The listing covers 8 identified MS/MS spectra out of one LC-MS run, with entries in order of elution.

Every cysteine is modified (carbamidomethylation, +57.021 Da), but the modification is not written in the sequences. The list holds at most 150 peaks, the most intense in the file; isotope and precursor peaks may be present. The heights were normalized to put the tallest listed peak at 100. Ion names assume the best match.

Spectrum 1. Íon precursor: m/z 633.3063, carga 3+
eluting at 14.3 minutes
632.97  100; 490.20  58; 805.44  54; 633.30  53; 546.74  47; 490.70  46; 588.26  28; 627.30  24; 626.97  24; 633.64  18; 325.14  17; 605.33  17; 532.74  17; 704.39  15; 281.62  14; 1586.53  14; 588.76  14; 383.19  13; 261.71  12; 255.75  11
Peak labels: b5 2+ at 281.62; b6 2+ at 325.14; b9 2+ at 490.20; b9 2+ 13C at 490.70; b10 2+ at 546.74; b11-H2O 2+ at 588.26; b11-H2O 2+ 13C at 588.76; y5 at 605.33; precursor-H2O 3+ at 626.97; precursor-H2O 3+ 13C at 627.30; precursor 3+ at 632.97; precursor 3+ 13C at 633.30; precursor 3+ 13C2 at 633.64; y6 at 704.39; y7 at 805.44
Possible identities:
* HGETHSESNLTVTDNKK selected as M+1 (0.90)
Order not shown by the fragments: H1-H5, E7-N9, T13-K17

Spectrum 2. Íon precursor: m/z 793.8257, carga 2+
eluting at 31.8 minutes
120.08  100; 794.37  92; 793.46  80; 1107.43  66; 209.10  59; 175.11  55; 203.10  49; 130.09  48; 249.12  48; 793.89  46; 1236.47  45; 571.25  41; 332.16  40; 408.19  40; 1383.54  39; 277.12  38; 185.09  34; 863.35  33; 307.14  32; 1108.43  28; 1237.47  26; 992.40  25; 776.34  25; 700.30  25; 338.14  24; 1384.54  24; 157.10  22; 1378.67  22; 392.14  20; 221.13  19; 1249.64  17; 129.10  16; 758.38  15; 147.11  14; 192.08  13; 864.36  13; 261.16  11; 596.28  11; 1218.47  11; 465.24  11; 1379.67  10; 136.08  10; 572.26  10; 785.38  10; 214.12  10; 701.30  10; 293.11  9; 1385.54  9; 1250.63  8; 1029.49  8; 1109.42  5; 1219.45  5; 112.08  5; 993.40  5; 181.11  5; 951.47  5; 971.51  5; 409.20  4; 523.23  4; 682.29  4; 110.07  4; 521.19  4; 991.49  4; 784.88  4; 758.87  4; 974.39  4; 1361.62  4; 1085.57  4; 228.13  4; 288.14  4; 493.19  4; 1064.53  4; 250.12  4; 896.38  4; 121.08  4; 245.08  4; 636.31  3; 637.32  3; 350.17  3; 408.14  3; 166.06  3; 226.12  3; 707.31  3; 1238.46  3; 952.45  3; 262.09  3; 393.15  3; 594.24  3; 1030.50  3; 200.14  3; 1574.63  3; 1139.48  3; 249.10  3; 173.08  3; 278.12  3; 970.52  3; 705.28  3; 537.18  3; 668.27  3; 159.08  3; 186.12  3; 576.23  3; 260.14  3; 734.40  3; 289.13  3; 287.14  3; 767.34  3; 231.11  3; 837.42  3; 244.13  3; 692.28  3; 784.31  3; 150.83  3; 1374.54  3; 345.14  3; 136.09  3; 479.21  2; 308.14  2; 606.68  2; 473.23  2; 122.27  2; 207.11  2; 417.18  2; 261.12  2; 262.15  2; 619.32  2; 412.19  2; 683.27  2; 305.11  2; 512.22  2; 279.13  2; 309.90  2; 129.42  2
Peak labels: imm. F at 120.08; imm. F 13C at 121.08; y1-H2O at 129.10; y1-NH3 at 130.09; imm. Y at 136.08; y1 at 147.11; a2 at 175.11; b2-H2O at 185.09; b2 at 203.10; int(TF-CO) at 221.13; int(TF-H2O) at 231.11; int(ED) at 245.08; int(TF) at 249.12; int(TC) at 262.09; int(FE) at 277.12; int(FE) 13C at 278.12; y2-H2O at 289.13; int(EY) at 293.11; y2 at 307.14; y2 13C at 308.14; b3-H2O at 332.16; b3 at 350.17; int(FED) at 392.14; int(FED) 13C at 393.15; int(DEY) at 408.14; y3 at 408.19; y3 13C at 409.20; b4 at 479.21; int(TFED) at 493.19; int(FEDE) at 521.19; y4 at 571.25; y4 13C at 572.26; b5-H2O at 576.23; b5 at 594.24; y5-H2O at 682.29; y5-NH3 at 683.27; y10 2+ at 692.28; y5 at 700.30; y5 13C at 701.30; b6-H2O at 705.28; precursor-H2O 2+ at 784.31; y6 at 863.35; y6 13C at 864.36; y7-H2O at 974.39; y7 at 992.40; y7 13C at 993.40; y8 at 1107.43; y8 13C at 1108.43; y9-H2O at 1218.47; y9-NH3 at 1219.45; y9 at 1236.47; y9 13C at 1237.47; y10 at 1383.54; y10 13C at 1384.54; y10 13C2 at 1385.54
Possible identities:
* TTFEDEYEYTCK selected as M+1 (0.99)
Order not shown by the fragments: none

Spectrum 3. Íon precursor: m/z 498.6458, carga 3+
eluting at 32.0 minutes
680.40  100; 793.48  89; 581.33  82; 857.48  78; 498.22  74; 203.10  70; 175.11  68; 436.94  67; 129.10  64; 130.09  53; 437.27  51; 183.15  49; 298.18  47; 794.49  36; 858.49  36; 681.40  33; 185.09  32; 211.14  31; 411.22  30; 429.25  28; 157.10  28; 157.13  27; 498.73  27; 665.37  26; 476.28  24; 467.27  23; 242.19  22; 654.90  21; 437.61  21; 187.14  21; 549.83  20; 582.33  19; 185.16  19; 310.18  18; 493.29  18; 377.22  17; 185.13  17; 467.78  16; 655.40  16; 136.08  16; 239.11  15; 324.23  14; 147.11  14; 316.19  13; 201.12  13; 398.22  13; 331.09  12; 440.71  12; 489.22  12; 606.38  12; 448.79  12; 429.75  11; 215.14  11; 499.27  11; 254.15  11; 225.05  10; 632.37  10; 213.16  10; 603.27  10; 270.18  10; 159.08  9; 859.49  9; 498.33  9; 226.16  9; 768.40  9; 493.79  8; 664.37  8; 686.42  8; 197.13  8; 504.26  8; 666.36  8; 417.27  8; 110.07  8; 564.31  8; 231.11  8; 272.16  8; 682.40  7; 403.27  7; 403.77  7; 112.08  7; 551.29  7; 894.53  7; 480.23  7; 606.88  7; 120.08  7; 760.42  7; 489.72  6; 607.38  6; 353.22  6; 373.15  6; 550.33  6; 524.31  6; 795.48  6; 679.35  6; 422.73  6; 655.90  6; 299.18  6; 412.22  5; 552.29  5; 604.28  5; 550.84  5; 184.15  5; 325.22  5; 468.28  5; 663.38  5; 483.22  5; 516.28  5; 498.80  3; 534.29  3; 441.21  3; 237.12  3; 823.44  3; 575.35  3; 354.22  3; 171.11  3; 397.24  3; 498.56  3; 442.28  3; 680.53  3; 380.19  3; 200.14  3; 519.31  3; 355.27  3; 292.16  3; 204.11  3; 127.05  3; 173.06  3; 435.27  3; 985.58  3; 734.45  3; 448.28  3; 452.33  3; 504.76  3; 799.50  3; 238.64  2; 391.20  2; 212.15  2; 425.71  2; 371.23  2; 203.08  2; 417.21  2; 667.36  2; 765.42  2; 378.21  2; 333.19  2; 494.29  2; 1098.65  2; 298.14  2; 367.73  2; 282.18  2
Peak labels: a2 at 157.13; b2 at 185.13; y4 2+ at 238.64; b3 at 282.18; y3 at 377.22; y9 2+ at 429.25; y9 2+ 13C at 429.75; y13 3+ at 436.94; y13 3+ 13C at 437.27; y13 3+ 13C2 at 437.61; y4 at 476.28; y10 2+ at 493.29; y10 2+ 13C at 493.79; y10 2+ 13C2 at 494.29; y11 2+ at 549.83; y11 2+ 13C at 550.33; y11 2+ 13C2 at 550.84; y5 at 575.35; y12 2+ at 606.38; y12 2+ 13C at 606.88; y12 2+ 13C2 at 607.38; y6 at 632.37; y13 2+ at 654.90; y13 2+ 13C at 655.40; y13 2+ 13C2 at 655.90; y8 at 760.42; y9 at 857.48; y9 13C at 858.49; y9 13C2 at 859.49; y10 at 985.58; y11 at 1098.65
Possible identities:
* IAPILKPGAGVVTTR selected as M+1 (0.99)
Order not shown by the fragments: I1-A2, G8-A9, T13-R15

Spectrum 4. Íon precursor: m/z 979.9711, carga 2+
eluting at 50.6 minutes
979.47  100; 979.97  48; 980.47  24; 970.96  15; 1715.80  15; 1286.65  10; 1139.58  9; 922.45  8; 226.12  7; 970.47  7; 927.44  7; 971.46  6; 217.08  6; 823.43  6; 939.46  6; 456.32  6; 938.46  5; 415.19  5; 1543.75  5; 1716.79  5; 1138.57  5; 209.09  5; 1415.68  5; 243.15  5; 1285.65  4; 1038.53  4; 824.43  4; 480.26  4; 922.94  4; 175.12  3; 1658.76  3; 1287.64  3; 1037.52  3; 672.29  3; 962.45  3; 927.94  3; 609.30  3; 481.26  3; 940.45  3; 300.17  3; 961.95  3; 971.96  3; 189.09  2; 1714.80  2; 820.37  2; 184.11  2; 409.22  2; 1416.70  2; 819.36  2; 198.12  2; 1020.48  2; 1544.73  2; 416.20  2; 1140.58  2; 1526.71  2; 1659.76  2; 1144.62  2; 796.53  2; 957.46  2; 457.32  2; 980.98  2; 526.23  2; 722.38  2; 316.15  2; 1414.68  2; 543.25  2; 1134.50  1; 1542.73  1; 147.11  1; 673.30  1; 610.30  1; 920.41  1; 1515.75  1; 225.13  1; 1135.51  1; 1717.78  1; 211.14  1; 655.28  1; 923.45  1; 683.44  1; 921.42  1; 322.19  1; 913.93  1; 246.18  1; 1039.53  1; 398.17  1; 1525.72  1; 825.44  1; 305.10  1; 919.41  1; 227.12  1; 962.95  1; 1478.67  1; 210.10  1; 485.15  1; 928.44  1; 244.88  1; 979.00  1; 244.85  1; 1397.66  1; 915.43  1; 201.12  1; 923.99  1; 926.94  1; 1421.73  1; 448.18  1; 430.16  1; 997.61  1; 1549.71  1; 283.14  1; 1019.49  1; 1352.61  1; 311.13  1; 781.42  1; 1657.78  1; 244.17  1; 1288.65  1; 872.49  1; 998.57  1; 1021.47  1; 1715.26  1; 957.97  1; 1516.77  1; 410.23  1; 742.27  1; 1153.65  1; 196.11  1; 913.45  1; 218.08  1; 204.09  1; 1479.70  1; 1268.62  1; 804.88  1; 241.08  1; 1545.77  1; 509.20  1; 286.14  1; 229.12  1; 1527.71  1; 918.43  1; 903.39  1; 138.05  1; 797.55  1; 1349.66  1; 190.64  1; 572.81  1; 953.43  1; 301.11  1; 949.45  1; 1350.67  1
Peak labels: y1 at 175.12; b2-H2O at 225.13; b2-NH3 at 226.12; b2-NH3 13C at 227.12; b2 at 243.15; b3-NH3 at 283.14; b3 at 300.17; int(GDQ) at 301.11; int(TVD) at 316.15; y2 at 322.19; b4-NH3 at 398.17; y3 at 409.22; y3 13C at 410.23; b4 at 415.19; b4 13C at 416.20; int(GDQE) at 430.16; y4 at 480.26; y4 13C at 481.26; b5-NH3 at 526.23; b5 at 543.25; y5 at 609.30; y5 13C at 610.30; b6 at 672.29; b6 13C at 673.30; y6 at 722.38; b7 at 819.36; b7 13C at 820.37; y7 at 823.43; y7 13C at 824.43; y7 13C2 at 825.44; b8-NH3 at 903.39; b8 at 920.41; b8 13C at 921.42; y8 at 938.46; y8 13C at 939.46; precursor-NH3 2+ at 970.47; b9 at 1019.49; y9-NH3 at 1020.48; y9 at 1037.52; y9 13C at 1038.53; y9 13C2 at 1039.53; b10 at 1134.50; b10 13C at 1135.51; y10 at 1138.57; y10 13C at 1139.58; y10 13C2 at 1140.58; y11-NH3 at 1268.62; y11 at 1285.65; y11 13C at 1286.65; y11 13C2 at 1287.64; y11 13C3 at 1288.65; y12-NH3 at 1397.66; y12 at 1414.68; y12 13C at 1415.68; y13-NH3 at 1525.72; y13-NH3 13C at 1526.71; y13-NH3 13C2 at 1527.71; y13 at 1542.73; y14 at 1657.78; y15 at 1714.80; y15 13C at 1715.80; y15 13C2 at 1716.79
Possible identities:
* NKGDQEFTVDTLEASFR selected as M+2 (0.99)
Order not shown by the fragments: N1-K2

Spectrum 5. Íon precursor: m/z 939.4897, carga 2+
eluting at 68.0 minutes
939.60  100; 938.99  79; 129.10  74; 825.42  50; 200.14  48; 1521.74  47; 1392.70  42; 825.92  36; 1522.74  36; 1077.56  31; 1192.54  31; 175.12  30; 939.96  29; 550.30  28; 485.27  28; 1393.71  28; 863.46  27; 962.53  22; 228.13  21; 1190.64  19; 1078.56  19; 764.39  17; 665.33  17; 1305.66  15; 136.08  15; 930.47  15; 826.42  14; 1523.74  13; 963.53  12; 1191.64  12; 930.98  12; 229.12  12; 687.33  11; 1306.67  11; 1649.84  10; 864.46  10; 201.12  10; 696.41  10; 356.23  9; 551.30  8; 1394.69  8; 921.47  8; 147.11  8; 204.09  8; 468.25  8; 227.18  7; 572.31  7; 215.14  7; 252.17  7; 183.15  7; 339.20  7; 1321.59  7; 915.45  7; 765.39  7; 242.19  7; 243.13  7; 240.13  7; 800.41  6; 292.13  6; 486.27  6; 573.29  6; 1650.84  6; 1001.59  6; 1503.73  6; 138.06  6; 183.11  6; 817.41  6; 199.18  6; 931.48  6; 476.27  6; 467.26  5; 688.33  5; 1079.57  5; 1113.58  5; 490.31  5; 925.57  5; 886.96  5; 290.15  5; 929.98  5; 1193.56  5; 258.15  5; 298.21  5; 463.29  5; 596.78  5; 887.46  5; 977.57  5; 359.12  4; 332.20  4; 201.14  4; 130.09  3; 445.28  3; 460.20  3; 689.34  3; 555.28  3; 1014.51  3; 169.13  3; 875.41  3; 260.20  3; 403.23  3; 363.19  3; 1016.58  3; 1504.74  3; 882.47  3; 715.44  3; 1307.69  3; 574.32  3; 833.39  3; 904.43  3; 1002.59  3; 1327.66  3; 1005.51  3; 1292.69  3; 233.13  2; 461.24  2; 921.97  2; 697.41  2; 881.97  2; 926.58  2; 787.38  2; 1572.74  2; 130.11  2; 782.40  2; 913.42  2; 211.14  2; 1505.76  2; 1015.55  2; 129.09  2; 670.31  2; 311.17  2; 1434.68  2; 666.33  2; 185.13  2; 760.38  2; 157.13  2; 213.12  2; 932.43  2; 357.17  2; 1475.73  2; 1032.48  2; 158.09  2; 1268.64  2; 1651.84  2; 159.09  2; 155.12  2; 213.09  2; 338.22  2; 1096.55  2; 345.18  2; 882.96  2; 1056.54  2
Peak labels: y1-NH3 at 158.09; y1 at 175.12; a2 at 200.14; int(DI-CO) at 201.12; a2 13C at 201.14; b2 at 228.13; int(DI) at 229.12; int(KE-H2O) at 240.13; int(LK) at 242.19; int(KE) at 258.15; y2 at 290.15; int(VVV) at 298.21; b3-H2O at 338.22; b3-NH3 at 339.20; int(KES) at 345.18; b3 at 356.23; y3 at 403.23; int(KESD) at 460.20; int(VVDF) at 461.24; b4-H2O at 467.26; b4-NH3 at 468.25; b4 at 485.27; b4 13C at 486.27; y4 at 550.30; y4 13C at 551.30; b5 at 572.31; y5 at 665.33; y5 13C at 666.33; b6 at 687.33; b6 13C at 688.33; y6 at 764.39; y6 13C at 765.39; b7-H2O at 782.40; b7 at 800.41; y14 2+ at 825.42; y14 2+ 13C at 825.92; y14 2+ 13C2 at 826.42; y7 at 863.46; y7 13C at 864.46; y15 2+ at 881.97; y15 2+ 13C at 882.47; b8 at 915.45; precursor-H2O 2+ at 929.98; precursor-NH3 2+ at 930.47; precursor-NH3 2+ 13C at 930.98; precursor-NH3 2+ 13C2 at 931.48; precursor 2+ at 938.99; y8 at 962.53; y8 13C at 963.53; b9 at 1014.51; y9 at 1077.56; y9 13C at 1078.56; b10-NH3 at 1096.55; b10 at 1113.58; y10 at 1190.64; y10 13C at 1191.64; y11 at 1305.66; y11 13C at 1306.67; y12 at 1392.70; y12 13C at 1393.71; y13-H2O at 1503.73; y13-H2O 13C at 1504.74; y13 at 1521.74; y13 13C at 1522.74; y13 13C2 at 1523.74; y14 at 1649.84; y14 13C at 1650.84; y14 13C2 at 1651.84
Possible identities:
* NLKESDIDVVVDFIDR selected as M+1 (0.99)
Order not shown by the fragments: none

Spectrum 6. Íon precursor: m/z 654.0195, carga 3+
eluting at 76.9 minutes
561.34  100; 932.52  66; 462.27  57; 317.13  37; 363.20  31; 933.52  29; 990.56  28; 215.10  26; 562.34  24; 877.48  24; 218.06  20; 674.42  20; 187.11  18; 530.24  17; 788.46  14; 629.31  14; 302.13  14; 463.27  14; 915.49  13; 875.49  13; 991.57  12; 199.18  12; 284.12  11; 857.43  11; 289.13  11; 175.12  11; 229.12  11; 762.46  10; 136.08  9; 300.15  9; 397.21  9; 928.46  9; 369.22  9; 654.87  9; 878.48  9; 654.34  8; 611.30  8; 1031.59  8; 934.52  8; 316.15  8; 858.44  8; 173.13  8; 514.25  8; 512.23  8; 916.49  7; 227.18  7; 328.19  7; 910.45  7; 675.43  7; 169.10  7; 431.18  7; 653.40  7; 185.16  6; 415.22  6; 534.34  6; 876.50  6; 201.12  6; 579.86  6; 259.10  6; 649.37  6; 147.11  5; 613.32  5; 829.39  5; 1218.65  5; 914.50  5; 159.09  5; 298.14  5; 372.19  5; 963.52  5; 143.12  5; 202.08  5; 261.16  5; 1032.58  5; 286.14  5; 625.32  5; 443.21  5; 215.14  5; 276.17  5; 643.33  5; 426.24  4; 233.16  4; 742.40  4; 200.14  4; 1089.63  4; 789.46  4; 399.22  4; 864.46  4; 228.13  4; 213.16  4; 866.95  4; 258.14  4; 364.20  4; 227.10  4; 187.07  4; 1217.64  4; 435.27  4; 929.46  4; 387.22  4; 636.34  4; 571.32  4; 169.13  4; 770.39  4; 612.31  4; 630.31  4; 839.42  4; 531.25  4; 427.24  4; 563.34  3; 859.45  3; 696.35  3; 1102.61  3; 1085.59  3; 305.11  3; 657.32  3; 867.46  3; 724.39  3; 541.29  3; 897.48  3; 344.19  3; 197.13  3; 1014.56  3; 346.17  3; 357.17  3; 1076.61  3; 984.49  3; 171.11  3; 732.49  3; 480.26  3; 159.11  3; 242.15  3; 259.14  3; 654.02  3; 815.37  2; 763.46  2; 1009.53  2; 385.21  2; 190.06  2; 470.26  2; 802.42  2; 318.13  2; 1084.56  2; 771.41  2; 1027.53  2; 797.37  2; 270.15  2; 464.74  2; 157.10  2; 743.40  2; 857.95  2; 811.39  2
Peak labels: int(AV-CO) at 143.12; int(VG) at 157.10; int(AV) at 171.11; int(SI-CO) at 173.13; y1 at 175.12; int(VL-CO) at 185.16; int(DA) at 187.07; a2 at 187.11; int(NI-CO) at 200.14; int(SI) at 201.12; int(SN) at 202.08; int(VL) at 213.16; b2 at 215.10; int(NI) at 228.13; int(ID) at 229.12; int(GSN) at 259.10; y2-NH3 at 259.14; y2 at 276.17; b3-H2O at 284.12; int(DAV) at 286.14; int(DSI-H2O) at 298.14; int(LDA) at 300.15; b3 at 302.13; int(DSI) at 316.15; int(IDV) at 328.19; y3-NH3 at 346.17; y3 at 363.20; y3 13C at 364.20; int(GSNI) at 372.19; a4 at 387.22; b4-H2O at 397.21; int(VLDA) at 399.22; b4 at 415.22; int(DSID) at 431.18; int(DVLD) at 443.21; y4 at 462.27; y4 13C at 463.27; b5-H2O at 512.23; b5 at 530.24; b5 13C at 531.25; y5 at 561.34; y5 13C at 562.34; y5 13C2 at 563.34; b6-H2O at 611.30; b6-H2O 13C at 612.31; b6 at 629.31; b6 13C at 630.31; y6 at 674.42; y6 13C at 675.43; b7-H2O at 724.39; b7 at 742.40; b7 13C at 743.40; y7 at 788.46; y7 13C at 789.46; b8-H2O at 839.42; b8 at 857.43; b8 13C at 858.44; b8 13C2 at 859.45; y17-NH3 2+ at 864.46; y8 at 875.49; y8 13C at 876.50; b9-H2O at 910.45; y9-NH3 at 915.49; y9-NH3 13C at 916.49; b9 at 928.46; b9 13C at 929.46; y9 at 932.52; y9 13C at 933.52; y9 13C2 at 934.52; y10-NH3 at 1014.56; b10 at 1027.53; y10 at 1031.59; y11-NH3 at 1085.59; y12 at 1217.64; y12 13C at 1218.65
Possible identities:
* VDSIDVLDAVGSNIVVSTR selected as M+1 (0.99)
Order not shown by the fragments: V1-D2

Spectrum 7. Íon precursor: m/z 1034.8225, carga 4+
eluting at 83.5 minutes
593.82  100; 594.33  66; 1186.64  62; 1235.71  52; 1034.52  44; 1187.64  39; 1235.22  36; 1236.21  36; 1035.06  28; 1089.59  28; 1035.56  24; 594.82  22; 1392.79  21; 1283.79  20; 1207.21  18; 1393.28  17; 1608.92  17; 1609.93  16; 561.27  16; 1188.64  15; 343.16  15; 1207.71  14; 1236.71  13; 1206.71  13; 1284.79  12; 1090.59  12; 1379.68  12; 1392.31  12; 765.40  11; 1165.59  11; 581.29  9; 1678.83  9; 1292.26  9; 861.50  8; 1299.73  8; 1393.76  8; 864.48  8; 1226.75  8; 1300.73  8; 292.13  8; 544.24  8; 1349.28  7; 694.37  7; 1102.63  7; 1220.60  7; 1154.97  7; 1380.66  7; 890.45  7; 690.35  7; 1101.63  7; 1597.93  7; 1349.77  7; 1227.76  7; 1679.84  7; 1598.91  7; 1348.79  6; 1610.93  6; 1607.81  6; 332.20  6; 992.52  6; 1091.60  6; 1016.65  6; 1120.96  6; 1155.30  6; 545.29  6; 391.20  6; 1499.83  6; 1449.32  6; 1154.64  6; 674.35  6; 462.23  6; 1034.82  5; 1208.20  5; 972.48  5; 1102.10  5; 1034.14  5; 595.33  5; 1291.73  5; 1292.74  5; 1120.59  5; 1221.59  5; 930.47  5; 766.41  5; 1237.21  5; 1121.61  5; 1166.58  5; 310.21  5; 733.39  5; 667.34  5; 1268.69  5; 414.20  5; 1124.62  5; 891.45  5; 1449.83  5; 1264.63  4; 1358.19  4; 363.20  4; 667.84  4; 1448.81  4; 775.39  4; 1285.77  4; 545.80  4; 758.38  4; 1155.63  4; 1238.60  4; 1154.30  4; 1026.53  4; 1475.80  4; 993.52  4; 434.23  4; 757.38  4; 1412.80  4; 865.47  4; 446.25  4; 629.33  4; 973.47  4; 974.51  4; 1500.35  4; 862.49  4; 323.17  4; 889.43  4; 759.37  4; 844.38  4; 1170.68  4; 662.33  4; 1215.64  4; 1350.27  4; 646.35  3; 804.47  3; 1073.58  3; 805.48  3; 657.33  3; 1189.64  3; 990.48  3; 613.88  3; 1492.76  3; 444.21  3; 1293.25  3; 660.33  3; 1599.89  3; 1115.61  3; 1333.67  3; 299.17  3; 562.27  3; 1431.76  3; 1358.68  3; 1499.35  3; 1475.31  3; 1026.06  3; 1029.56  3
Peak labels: int(AIN) at 299.17; int(PVI) at 310.21; int(PPQ) at 323.17; b3 at 332.20; int(IND) at 343.16; int(AIND) at 414.20; y4 at 434.23; int(NDLT) at 444.21; b5-NH3 at 544.24; y10 2+ at 545.29; b5 at 561.27; b5 13C at 562.27; y5 at 581.29; y11 2+ at 593.82; y11 2+ 13C at 594.33; y11 2+ 13C2 at 594.82; y11 2+ 13C3 at 595.33; b6-NH3 at 657.33; b6 at 674.35; y6 at 694.37; b7-H2O at 757.38; b7-NH3 at 758.38; b7-NH3 13C at 759.37; y7 at 765.40; y7 13C at 766.41; b7 at 775.39; y25 3+ at 861.50; y8 at 864.48; b9 at 889.43; b10-H2O at 972.48; b10 at 990.48; y9 at 992.52; y9 13C at 993.52; y10 at 1089.59; y10 13C at 1090.59; y10 13C2 at 1091.60; y21 2+ at 1101.63; y34 3+ at 1154.30; y34 3+ 13C at 1154.64; y34 3+ 13C2 at 1154.97; y34 3+ 13C3 at 1155.30; y11 at 1186.64; y11 13C at 1187.64; y11 13C2 at 1188.64; y11 13C3 at 1189.64; y23 2+ at 1206.71; y23 2+ 13C at 1207.21; y23 2+ 13C2 at 1207.71; y23 2+ 13C3 at 1208.20; b12-H2O at 1220.60; y24 2+ at 1235.22; y24 2+ 13C at 1235.71; y24 2+ 13C2 at 1236.21; y24 2+ 13C3 at 1236.71; b12 at 1238.60; y25 2+ at 1291.73; y12 at 1299.73; y12 13C at 1300.73; b13-H2O at 1333.67; y26 2+ at 1348.79; y26 2+ 13C at 1349.28; y27 2+ at 1392.31; y13 at 1412.80; y28 2+ at 1448.81; y28 2+ 13C at 1449.32; y28 2+ 13C2 at 1449.83; y29 2+ at 1499.35; y15 at 1608.92; y15 13C at 1609.93; y15 13C2 at 1610.93
Possible identities:
* FAINDLTGGTFTISNIGPIGGTHLKPVILPPQVAIFAMGR selected as M+2 (0.95)
Order not shown by the fragments: F1-I3, N4-D5, P18-I19, G20-K25, P26-V27, A37-R40

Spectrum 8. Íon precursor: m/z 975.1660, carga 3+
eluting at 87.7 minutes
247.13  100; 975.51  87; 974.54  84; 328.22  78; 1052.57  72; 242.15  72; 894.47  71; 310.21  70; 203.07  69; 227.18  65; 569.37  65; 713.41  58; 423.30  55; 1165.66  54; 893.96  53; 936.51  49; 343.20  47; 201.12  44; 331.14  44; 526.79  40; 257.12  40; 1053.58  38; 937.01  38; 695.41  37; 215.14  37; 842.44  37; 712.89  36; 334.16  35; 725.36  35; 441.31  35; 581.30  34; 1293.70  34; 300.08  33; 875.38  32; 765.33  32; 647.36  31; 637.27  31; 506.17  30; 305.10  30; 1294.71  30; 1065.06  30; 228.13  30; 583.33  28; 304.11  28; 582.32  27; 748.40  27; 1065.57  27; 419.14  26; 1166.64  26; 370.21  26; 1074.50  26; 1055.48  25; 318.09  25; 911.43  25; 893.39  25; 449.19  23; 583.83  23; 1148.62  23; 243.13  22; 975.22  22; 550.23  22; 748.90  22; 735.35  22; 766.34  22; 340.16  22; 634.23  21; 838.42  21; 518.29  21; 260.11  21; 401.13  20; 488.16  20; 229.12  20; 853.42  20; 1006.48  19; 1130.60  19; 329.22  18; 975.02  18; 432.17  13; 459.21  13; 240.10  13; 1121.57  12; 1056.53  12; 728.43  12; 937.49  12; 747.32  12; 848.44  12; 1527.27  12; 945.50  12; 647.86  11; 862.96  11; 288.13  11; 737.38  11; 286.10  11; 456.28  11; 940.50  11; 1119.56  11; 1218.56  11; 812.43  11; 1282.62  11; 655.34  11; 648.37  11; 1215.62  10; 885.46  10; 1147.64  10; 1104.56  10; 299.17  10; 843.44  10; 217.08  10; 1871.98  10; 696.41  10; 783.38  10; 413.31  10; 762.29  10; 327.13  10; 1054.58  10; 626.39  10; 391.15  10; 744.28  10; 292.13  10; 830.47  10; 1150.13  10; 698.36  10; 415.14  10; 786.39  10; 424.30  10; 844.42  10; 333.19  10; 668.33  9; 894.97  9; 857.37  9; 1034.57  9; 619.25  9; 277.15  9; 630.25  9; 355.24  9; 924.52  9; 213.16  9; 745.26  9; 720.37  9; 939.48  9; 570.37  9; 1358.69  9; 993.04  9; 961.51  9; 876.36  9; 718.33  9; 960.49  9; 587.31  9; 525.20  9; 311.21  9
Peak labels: b2 at 227.18; y2-H2O at 229.12; y2 at 247.13; int(STD-H2O) at 286.10; int(IQG) at 299.17; int(DSD-H2O) at 300.08; int(STD) at 304.11; b3-H2O at 310.21; b3-H2O 13C at 311.21; int(DSD) at 318.09; b3 at 328.22; b3 13C at 329.22; y3 at 334.16; int(PNQ) at 340.16; int(TIQ) at 343.20; int(LLQ) at 355.24; int(QIQ) at 370.21; int(STDS) at 391.15; a4 at 413.31; int(TDSD) at 419.14; b4-H2O at 423.30; b4-H2O 13C at 424.30; int(QSTD) at 432.17; b4 at 441.31; y4 at 449.19; int(ITIQ) at 456.28; int(QYLL) at 518.29; y5 at 550.23; b5 at 569.37; b5 13C at 570.37; int(PNQIQ) at 581.30; y6-H2O at 619.25; b6 at 626.39; y6 at 637.27; b7-H2O at 695.41; b7-H2O 13C at 696.41; b7 at 713.41; y7-H2O at 747.32; y7 at 765.33; y7 13C at 766.34; y8-H2O at 875.38; y8-NH3 at 876.36; y8 at 893.39; b9 at 924.52; y9 at 1006.48; b10-H2O at 1034.57; b10 at 1052.57; b10 13C at 1053.58; b10 13C2 at 1054.58; y10 at 1119.56; b11-H2O at 1147.64; b11-NH3 at 1148.62; b11 at 1165.66; y11 at 1282.62
Possible identities:
* IITIQGSPNQIQM(+15.99)AQYLLQQSTDSDL selected as M+2 (0.90)
Order not shown by the fragments: P8-N9, Q12-Q15, D25-L26

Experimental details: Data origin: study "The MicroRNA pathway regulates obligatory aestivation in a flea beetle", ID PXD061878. Taxonomy: Psylliodes chrysocephalus. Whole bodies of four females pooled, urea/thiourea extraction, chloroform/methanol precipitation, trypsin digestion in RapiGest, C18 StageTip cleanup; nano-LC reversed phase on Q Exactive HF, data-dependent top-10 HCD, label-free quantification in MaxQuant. Sample details: material: whole body, adult females (pool of 4). The proteins were cleaved with trypsin. The technique used to fragment the peptides was HCD.